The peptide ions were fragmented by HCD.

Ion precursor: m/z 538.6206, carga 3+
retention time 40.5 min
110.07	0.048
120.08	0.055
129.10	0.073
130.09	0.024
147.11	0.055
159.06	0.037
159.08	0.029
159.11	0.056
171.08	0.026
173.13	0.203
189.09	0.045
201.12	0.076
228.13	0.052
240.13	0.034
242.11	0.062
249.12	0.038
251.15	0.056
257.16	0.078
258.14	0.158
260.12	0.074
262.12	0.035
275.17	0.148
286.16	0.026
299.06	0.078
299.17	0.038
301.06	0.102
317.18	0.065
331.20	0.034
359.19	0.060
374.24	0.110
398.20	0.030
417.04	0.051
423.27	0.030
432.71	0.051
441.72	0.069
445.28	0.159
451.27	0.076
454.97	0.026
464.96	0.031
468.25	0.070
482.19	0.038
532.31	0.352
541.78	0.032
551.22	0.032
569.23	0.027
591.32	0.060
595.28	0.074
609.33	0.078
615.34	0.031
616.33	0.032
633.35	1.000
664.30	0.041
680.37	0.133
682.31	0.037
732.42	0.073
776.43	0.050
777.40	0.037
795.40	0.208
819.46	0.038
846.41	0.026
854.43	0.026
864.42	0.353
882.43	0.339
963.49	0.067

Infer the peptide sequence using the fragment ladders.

Precursor: m/z 538.6206; charge: 3+; neutral mass: 1612.840 Da.

y ladder from the C-terminus, baseline water + proton = 19.018:
y1 147.11: +128.09 = K
y2 275.17: +128.06 = Q
y3 374.24: +99.07 = V
y4 445.28: +71.04 = A
y5 532.31: +87.03 = S
y6 633.35: +101.04 = T
y7 732.42: +99.07 = V
y8 819.46: +87.04 = S
From the last y ion to the intact peptide (MH+): 794.39 = an open gap

b series read N-terminus first; origin at a proton (1.007):
b2 201.12: +200.11 = tentatively L/I + S, or T + V, order unknown
b4 451.27: +250.15 = tentatively H + L/I, order unknown
b6 609.33: +158.06 = tentatively A + S, or G + T, order unknown
b7 680.37: +71.04 = A
b8 795.40: +115.03 = D
b9 882.43: +87.03 = S

Reading, N- to C-terminus: [200.11 Da][250.15 Da][158.06 Da]ADSVTSAVQK (unresolved stretches are given as masses).

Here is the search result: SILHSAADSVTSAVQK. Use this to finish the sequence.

200.11 = SI (calculated 200.116)
250.15 = LH (calculated 250.143)
158.06 = SA (calculated 158.069)
The peptide's calculated mass is 1612.842 Da.

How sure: 0.99
Identified fragments: 633.35 (y6); 864.42 (b9-18); 532.31 (y5); 882.43 (b9); 795.40 (b8); 173.13 (a2); 445.28 (y4); 258.14 (y2-17); 275.17 (y2); 680.37 (b7); 374.24 (y3); 257.16 (y2-18); 609.33 (b6); 201.12 (b2); 451.27 (b4); 260.12 (internal-TSA); 129.10 (y1-18); 732.42 (y7); 441.72 (b9^2); 963.49 (b10-18); 317.18 (y6^2); 242.11 (internal-TSA-18); 359.19 (internal-VTSA); 591.32 (b6-18); 251.15 (internal-LH); 147.11 (y1); 228.13 (internal-VQ); 432.71 (b9-18^2); 110.07 (immonium H); 189.09 (internal-TS); 299.17 (internal-AVQ); 819.46 (y8); 616.33 (y6-17); 541.78 (b11^2); 615.34 (y6-18); 423.27 (a4); 398.20 (b8^2); 159.08 (internal-SA); 171.08 (internal-TS-18); 854.43 (a9); 130.09 (y1-17)